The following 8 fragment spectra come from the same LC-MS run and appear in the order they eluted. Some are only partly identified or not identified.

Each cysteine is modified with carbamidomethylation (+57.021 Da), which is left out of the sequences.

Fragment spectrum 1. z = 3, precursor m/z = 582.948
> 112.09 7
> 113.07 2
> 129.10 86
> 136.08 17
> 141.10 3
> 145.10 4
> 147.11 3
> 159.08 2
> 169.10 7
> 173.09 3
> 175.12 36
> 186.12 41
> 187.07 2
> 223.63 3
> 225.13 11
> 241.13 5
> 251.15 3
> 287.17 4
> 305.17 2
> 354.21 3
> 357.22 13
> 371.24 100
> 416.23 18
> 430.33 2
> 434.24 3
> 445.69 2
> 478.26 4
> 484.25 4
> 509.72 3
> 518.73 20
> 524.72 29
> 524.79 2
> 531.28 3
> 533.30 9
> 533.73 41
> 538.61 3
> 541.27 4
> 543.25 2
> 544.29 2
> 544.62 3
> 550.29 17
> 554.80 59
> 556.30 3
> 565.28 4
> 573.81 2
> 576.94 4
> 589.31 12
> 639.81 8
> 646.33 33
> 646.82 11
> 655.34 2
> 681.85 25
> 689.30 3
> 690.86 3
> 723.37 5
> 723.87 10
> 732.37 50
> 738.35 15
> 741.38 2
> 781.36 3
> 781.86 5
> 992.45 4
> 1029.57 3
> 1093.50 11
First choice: GKTANS(+79.97)PGSGARPDPVR (confidence 0.99)
Mods: phosphorylation on S6 | Monoisotopic mass: 1745.8210 Da | Protein: Probable ATP-dependent RNA helicase DDX10 (DDX10, Q13206)
Ion assignments: y3 371.24; y11^2 554.80; y15-98^2 732.37; b2 186.12; y1 175.12; y13-98^2 646.33; y14-98^2 681.85; parent-98^3 550.29; y12-98^2 589.31; b14-98^2 639.81; b2-17 169.10; R-17 immonium 112.09; y15^2 isotope 781.86; b3 287.17; int TA-28 145.10; b6-98 541.27; parent-18^3 576.94; y15^2 781.36; y3-17 354.21; int TA 173.09; y8^2 434.24

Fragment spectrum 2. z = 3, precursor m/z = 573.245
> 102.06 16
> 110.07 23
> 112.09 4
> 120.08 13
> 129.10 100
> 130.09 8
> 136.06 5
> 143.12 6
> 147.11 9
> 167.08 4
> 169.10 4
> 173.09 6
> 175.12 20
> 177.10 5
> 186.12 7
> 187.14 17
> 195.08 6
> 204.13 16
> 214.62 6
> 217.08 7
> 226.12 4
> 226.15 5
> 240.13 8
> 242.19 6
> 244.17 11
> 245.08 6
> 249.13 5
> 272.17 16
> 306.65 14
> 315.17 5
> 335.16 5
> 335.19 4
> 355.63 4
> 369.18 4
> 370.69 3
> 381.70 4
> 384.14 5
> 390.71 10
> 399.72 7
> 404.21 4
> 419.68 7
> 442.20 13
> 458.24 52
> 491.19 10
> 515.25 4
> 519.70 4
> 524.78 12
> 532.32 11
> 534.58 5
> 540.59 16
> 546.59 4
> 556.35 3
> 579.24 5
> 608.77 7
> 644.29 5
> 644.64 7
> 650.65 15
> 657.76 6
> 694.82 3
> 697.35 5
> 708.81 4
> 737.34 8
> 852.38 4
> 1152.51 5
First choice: RRDS(+79.97)DGVDGFEAEGK (confidence 0.99)
Mods: phosphorylation on S4 | Monoisotopic mass: 1716.7105 Da | Protein: Zinc finger RNA-binding protein (ZFR, Q96KR1)
Ion assignments: y1-18 129.10; E immonium 102.06; parent-98^3 540.59; y2 204.13; b5-98^2 306.65; b8-98^2 442.20; F immonium 120.08; b8^2 491.19; y1 147.11; y1-17 130.09; y7 737.34; b11-98^2 608.77; y2-18 186.12; b11^2 657.76; b3^2 214.62; y3-18 315.17; b12-98^2 644.29; b6-98^2 335.16; b6^2 384.14; b4-98^2 249.13; R-17 immonium 112.09; b9^2 519.70; y8 852.38; y4 404.21; y7^2 369.18; b5^2 355.63; b13-98^2 708.81; y5-18 515.25

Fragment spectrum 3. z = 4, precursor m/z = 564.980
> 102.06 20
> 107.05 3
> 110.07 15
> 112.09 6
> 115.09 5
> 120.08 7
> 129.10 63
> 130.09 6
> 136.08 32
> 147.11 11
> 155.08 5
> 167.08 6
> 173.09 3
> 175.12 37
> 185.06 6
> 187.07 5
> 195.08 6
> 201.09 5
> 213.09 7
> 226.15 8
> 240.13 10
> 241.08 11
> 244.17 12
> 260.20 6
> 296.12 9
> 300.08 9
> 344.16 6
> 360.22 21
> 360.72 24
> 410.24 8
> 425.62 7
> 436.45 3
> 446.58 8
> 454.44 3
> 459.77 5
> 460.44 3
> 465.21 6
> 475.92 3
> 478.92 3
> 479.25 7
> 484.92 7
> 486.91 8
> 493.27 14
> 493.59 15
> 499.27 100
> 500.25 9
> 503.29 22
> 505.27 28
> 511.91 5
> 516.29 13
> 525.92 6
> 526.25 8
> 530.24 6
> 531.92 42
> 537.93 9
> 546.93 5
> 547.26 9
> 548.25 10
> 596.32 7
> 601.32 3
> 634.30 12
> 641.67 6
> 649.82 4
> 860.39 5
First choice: EEQT(+79.97)DTS(+79.97)DGESVTHHIRR (confidence 0.40); alternatively EEQTDT(+79.97)S(+79.97)DGESVTHHIRR (confidence 0.25); alternatively EEQT(+79.97)DT(+79.97)SDGESVTHHIRR (confidence 0.25)
The fragments leave the site open.
Protein: Guanine nucleotide-binding protein-like 1 (GNL1, P36915)
Ion assignments (first sequence): y1 175.12; y8^2 503.29; a1 102.06; H immonium 110.07; b2-18 241.08; y6^2 410.24; y10^2 596.32; R-17 immonium 112.09; y7^2 459.77

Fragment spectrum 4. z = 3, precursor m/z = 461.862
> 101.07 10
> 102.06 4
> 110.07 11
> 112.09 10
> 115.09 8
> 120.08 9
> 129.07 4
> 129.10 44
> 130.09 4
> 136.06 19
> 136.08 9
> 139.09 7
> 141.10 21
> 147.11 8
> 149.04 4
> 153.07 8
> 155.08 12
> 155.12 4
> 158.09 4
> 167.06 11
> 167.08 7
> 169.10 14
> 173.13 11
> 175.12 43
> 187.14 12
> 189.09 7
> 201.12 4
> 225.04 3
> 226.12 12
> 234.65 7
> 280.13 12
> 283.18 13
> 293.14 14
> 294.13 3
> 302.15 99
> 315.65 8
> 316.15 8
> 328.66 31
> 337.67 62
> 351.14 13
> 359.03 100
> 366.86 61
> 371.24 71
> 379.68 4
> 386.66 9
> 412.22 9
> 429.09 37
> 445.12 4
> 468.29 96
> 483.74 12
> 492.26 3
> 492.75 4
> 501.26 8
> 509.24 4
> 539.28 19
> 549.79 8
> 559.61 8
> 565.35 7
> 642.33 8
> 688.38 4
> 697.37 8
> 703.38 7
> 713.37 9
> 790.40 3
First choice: APQTS(+79.97)SS(+79.97)PPPVR (confidence 0.25); alternatively APQTS(+79.97)S(+79.97)SPPPVR (confidence 0.20); alternatively APQTSS(+79.97)S(+79.97)PPPVR (confidence 0.15); alternatively APQT(+79.97)SSS(+79.97)PPPVR (confidence 0.10)
The fragments leave the site open.
Ion assignments (first sequence): y4 468.29; y3 371.24; y1 175.12; a2 141.10; b2 169.10; y5^2 283.18; R-17 immonium 112.09; Q immonium 101.07; y5 565.35; y4^2 234.65; y1-17 158.09

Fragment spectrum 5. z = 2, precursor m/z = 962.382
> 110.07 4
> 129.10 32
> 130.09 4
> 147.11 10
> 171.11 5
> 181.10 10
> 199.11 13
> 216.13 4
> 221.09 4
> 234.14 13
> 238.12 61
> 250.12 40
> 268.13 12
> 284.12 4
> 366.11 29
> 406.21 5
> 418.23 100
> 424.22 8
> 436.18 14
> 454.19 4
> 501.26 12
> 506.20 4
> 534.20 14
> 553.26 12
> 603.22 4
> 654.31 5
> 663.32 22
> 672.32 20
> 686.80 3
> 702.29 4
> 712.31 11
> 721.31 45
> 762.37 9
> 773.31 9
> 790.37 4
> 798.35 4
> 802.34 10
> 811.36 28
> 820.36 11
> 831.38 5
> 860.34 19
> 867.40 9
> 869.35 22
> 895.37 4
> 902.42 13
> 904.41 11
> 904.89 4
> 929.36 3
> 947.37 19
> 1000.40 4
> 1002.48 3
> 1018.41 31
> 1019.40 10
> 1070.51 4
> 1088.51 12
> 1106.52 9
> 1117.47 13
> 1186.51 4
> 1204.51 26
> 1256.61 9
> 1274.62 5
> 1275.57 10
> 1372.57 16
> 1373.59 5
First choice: DAPTS(+79.97)PASVASSSST(+79.97)PSSK (confidence 0.85); alternatively DAPTS(+79.97)PASVASSSS(+79.97)TPSSK (confidence 0.05)
The fragments leave the site open.
Mods: phosphorylation on S5 and phosphorylation on T15 | Monoisotopic mass: 1922.7548 Da | Protein: Transducin-like enhancer protein 3 (TLE3, Q04726)
Ion assignments (first sequence): y4 418.23; y15-98^2 721.31; y1-18 129.10; y10 1018.41; int PTS(+79.97) 366.11; y12 1204.51; y17^2 869.35; y9 947.37; y8 860.34; int PTS(+79.97)PA 534.20; y11 1117.47; int PT 199.11; y2 234.14; y5-98 501.26; y17-98^2 820.36; int PT-18 181.10; y1 147.11; y12-98 1106.52; y8-98 762.37; y7 773.31; int VA 171.11; y14-98 1274.62; y1-17 130.09; b5-98 454.19; y12-18 1186.51; y10-18 1000.40; y2-18 216.13; b3 284.12; y14^2 686.80; y9-18 929.36

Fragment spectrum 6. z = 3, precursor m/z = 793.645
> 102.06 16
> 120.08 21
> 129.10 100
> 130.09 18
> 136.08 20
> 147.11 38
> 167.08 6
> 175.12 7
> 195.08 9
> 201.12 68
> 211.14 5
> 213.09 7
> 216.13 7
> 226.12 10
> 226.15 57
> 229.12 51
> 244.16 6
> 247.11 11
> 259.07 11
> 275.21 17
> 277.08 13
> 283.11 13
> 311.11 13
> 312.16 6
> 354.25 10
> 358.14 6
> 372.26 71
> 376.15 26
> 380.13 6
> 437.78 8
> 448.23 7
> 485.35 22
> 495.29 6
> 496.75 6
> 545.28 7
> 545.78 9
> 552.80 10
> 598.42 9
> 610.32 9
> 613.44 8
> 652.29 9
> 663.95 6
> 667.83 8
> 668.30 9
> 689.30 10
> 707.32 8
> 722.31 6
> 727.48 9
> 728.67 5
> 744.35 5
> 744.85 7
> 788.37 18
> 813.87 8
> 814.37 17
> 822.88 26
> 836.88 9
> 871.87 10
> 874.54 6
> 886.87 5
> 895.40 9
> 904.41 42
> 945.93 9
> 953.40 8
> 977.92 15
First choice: VEM(+15.99)YS(+79.97)GS(+79.97)DDDDDFNKLPKK (confidence 0.95)
Mods: oxidation on M3, phosphorylation on S5 and phosphorylation on S7 | Monoisotopic mass: 2377.9063 Da | Protein: Eukaryotic translation initiation factor 5B (EIF5B, O60841)
Ion assignments: y1-18 129.10; y3 372.26; a2 201.12; int PK 226.15; b2 229.12; y1 147.11; b3 376.15; y4 485.35; F immonium 120.08; Y immonium 136.08; y1-17 130.09; y14-98^2 788.37; y2 275.21; E immonium 102.06; int M(+15.99)Y 311.11; int M(+15.99)Y-28 283.11; int EM(+15.99) 277.08; int EM(+15.99)-18 259.07; y3-18 354.25; y9^2 552.80; y15-98^2 871.87; y6 727.48; y10^2 610.32; y16-98^2 953.40; y5 613.44; y11^2 667.83; y7^2 437.78; b3-64 312.16; y7 874.54; b3-18 358.14; y8^2 495.29; int LP 211.14

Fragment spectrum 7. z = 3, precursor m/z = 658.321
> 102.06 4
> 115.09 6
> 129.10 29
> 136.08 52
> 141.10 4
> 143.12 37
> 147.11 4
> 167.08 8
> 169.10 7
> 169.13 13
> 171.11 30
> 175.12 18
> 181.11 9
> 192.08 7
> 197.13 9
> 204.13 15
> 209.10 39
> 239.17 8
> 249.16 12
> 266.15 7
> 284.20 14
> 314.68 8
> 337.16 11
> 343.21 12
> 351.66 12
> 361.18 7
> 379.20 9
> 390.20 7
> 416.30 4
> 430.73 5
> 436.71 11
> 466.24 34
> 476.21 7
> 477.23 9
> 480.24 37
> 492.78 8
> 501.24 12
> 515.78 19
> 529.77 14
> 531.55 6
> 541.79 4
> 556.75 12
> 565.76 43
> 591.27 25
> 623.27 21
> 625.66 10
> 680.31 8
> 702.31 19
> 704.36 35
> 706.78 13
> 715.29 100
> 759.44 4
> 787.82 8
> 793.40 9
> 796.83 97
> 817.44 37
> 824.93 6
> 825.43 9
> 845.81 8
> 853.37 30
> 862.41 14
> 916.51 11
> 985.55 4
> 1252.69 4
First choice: AHQGTGAGIS(+79.97)PVILNSGEGK (confidence 0.99)
Mods: phosphorylation on S10 | Monoisotopic mass: 1971.9415 Da | Protein: mRNA-decapping enzyme 1B (DCP1B, Q8IZD4)
Ion assignments: b2 209.10; y8 817.44; b11-98^2 480.24; y7 704.36; y1-18 129.10; y6 591.27; y2 204.13; b12-98^2 529.77; b10-98 862.41; b3 337.16; y9 916.51; parent-98^3 625.66; a2 181.11; b9 793.40; y5 477.23; b8 680.31; y4 390.20; y11-98^2 541.79; E immonium 102.06; y13-98 1252.69; y1 147.11

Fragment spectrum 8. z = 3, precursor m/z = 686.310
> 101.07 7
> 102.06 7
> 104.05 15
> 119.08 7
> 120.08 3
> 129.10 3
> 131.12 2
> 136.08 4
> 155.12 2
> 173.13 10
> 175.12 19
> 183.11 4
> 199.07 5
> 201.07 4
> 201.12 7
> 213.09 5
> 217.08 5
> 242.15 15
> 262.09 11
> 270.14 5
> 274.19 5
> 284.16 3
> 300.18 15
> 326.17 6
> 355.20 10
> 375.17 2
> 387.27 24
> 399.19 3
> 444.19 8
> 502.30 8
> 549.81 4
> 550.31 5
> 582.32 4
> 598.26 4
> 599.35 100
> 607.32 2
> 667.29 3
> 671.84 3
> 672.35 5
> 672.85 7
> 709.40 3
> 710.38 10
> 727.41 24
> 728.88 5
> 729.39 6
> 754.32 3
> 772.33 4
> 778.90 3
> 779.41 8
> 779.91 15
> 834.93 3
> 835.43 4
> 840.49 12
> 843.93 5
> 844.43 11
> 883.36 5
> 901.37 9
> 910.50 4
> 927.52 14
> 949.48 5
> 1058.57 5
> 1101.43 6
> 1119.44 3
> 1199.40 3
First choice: TCLS(+79.97)PGSSEMSLQPDLVR (confidence 0.85); alternatively TCLSPGS(+79.97)SEMSLQPDLVR (confidence 0.05); alternatively TCLSPGSS(+79.97)EMSLQPDLVR (confidence 0.05)
The fragments leave the site open.
Mods: phosphorylation on S4 | Monoisotopic mass: 2055.9006 Da | Protein: Ankyrin repeat domain-containing protein 12 (ANKRD12, Q6UB98)
Ion assignments (first sequence): y5 599.35; y6 727.41; y3 387.27; y1 175.12; int LQ 242.15; M immonium 104.05; y5^2 300.18; y8 927.52; y7 840.49; b2 262.09; y6-18^2 355.20; int SL-28 173.13; y6-17 710.38; b9-98 901.37; b4-98 444.19; y4 502.30; int SL 201.12; Q immonium 101.07; E immonium 102.06; int PDL 326.17; int SE-18 199.07; int PD 213.09; y2 274.19; y9 1058.57; int SE 217.08; int SL-18 183.11; b8-98 772.33; y5-17 582.32; y8-17 910.50; b6-98 598.26; y6-18 709.40; b11-98 1119.44; b11-18 1199.40; b3 375.17

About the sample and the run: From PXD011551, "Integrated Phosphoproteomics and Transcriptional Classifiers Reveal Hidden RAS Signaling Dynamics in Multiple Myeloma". Source organism: Homo sapiens. Sample conditions: health: multiple myeloma; strain: MM.1S; extract: phosphopeptide enrichment (Fe3+-IMAC). Protease used: trypsin. These are HCD spectra acquired on Q Exactive Plus.